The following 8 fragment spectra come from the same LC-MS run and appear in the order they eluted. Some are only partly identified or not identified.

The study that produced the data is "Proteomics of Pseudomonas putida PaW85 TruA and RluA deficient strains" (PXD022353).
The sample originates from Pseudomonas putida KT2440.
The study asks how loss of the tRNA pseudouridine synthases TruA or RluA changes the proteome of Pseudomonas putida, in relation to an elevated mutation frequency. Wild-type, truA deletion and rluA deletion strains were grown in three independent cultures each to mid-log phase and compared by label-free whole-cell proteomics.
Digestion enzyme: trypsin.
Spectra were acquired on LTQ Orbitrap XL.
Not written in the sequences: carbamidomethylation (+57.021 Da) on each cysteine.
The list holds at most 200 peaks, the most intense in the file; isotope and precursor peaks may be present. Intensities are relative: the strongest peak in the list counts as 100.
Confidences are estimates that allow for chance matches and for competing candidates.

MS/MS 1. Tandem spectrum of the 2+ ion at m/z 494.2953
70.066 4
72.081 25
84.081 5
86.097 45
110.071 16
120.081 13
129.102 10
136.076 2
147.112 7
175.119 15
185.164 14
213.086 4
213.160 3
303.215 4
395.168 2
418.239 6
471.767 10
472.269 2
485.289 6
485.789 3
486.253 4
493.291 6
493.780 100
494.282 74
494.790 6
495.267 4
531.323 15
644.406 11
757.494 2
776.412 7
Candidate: ETLLIDRK
How sure: near certain, 99%
Formula: C43H78N12O14; Bond coverage: 6 of 7
Peak labels: y1 147.112, y2 303.215, y3 418.239, y4 531.323, y5 644.406, y6 757.494, y1-H2O 129.102, b2-H2O 213.086, precursor-H2O^2 485.289, immonium K-NH3 84.081, immonium L/I 86.097, precursor-H2O^2+i 485.789

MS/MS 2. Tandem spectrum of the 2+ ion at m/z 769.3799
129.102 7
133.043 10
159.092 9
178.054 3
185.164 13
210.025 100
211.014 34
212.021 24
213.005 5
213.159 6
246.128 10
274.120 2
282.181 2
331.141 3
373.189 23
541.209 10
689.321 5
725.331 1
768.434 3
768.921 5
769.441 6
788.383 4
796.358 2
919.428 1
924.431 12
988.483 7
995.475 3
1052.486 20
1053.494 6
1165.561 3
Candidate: IVCLGAGAAAISCM(+15.99)K
How sure: near certain, 99%
Formula: C63H112N18O20S3; Bond coverage: 8 of 14
Peak labels: y4 541.209, y6 725.331, y7 796.358, y9 924.431, y10 995.475, y11 1052.486, y12 1165.561, b2 213.159, b3 373.189, y1-H2O 129.102, y11-CH4SO 988.483, a2 185.164, internal CLG 331.141, immonium C(cam) 133.043, y11+i 1053.494

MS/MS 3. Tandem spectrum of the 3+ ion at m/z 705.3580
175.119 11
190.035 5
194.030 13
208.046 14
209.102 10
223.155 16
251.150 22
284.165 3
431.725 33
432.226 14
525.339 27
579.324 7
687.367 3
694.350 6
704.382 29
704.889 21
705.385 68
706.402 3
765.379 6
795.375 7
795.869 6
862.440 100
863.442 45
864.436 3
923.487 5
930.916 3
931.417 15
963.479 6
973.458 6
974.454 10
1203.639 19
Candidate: KPSVLPWDNNTPADEKFR
How sure: very likely, 90%
Formula: C95H144N26O29; Bond coverage: 8 of 17
Peak labels: y1 175.119, y4 579.324, y5 694.350, y6 765.379, y7 862.440, y7^2 431.725, y8 963.479, y13^2 795.375, b5 525.339, b8 923.487, y7^2+i 432.226, y13^2+i 795.869, y7+i 863.442

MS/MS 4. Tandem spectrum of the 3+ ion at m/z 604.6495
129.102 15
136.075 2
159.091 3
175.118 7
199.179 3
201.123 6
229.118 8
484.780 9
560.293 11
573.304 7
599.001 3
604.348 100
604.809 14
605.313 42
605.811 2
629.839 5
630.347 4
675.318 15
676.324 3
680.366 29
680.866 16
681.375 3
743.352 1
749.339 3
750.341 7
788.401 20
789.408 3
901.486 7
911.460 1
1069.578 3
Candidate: LDSGKNQPAILDAQWR
How sure: very likely, 90%
Formula: C79H126N24O25; Bond coverage: 7 of 15
Peak labels: y1 175.118, y4 560.293, y5 675.318, y6 788.401, y7 901.486, y9 1069.578, b2 229.118, b9 911.460, a2 201.123, immonium W 159.091, y5+i 676.324, y6+i 789.408

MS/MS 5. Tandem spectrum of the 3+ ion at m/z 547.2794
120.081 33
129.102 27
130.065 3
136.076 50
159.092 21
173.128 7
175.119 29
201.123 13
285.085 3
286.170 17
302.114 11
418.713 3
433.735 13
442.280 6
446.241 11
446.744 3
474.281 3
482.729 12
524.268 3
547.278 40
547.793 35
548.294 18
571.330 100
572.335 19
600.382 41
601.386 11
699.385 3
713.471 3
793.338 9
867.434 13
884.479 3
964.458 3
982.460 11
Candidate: WDYLYSLQPGGGKR
How sure: toss-up, 45%
Other contenders: WDYLYSIQPGGGKR [toss-up, 45%]
These differ only by I and L, which have the same mass.
Peak labels (best match): y1 175.119, y5 474.281, y6 571.330, y6^2 286.170, y7 699.385, b2 302.114, precursor^3 547.278, internal SL-CO 173.128, internal SL 201.123, immonium Y 136.076, immonium W 159.092, y6+i 572.335

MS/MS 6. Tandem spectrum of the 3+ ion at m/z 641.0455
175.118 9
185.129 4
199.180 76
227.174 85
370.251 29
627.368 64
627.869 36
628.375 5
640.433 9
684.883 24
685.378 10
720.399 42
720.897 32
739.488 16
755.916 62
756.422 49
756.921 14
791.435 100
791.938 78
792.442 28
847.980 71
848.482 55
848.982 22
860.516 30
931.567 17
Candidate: ILIAAADGSLAADVRPLVR
How sure: very likely, 90%
Formula: C85H149N25O25; Bond coverage: 8 of 18
Peak labels: y1 175.118, y6 739.488, y6^2 370.251, y12^2 627.368, y13^2 684.883, y14^2 720.399, y15^2 755.916, y16^2 791.435, y17^2 847.980, b2 227.174, a2 199.180, internal IA 185.129, y12^2+i 627.869, y12^2+2i 628.375, y14^2+i 720.897, y15^2+i 756.422, y15^2+2i 756.921, y16^2+i 791.938, y16^2+2i 792.442, y17^2+i 848.482, y17^2+2i 848.982

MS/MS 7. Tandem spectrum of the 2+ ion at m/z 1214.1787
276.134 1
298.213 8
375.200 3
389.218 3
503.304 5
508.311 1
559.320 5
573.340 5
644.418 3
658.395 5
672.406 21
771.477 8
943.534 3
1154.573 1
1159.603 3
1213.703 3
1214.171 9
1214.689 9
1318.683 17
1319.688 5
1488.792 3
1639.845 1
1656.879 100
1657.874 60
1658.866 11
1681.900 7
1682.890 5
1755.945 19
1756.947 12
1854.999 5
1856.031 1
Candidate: ALLFQVVPAGLPYDVVNQPMKK
How sure: very likely, 90%
Formula: C114H183N27O29S; Bond coverage: 8 of 21
Peak labels: y4 503.304, y8 943.534, y11 1318.683, y13 1488.792, y15 1656.879, y16 1755.945, y17 1854.999, b3 298.213, b5 573.340, b6 672.406, b7 771.477, y3-NH3 389.218, y15-NH3 1639.845, a6 644.418, precursor^2 1214.171, internal FQ 276.134, internal FQV 375.200, y11+i 1319.688, y15+i 1657.874, y15+2i 1658.866, y16+i 1756.947

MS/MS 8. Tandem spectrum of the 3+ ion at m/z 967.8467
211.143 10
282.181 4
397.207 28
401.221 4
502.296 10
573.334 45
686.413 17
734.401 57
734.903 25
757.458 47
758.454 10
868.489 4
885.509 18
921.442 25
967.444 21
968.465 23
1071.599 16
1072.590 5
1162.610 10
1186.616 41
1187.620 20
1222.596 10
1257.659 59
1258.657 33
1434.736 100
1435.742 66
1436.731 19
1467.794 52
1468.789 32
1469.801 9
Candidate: VLGMIPHATLESGQPIADWQALAQQVK
How sure: very likely, 90%
Formula: C130H209N35O38S; Bond coverage: 11 of 26
Peak labels: y4 502.296, y5 573.334, y6 686.413, y7 757.458, y8 885.509, y9 1071.599, y10 1186.616, y11 1257.659, y13 1467.794, y13^2 734.401, b4 401.221, b11 1162.610, b14 1434.736, y8-NH3 868.489, internal IP 211.143, internal PIA 282.181, internal PIAD 397.207, y13^2+i 734.903, y7+i 758.454, y10+i 1187.620, y11+i 1258.657, b14+i 1435.742, y13+i 1468.789, y13+2i 1469.801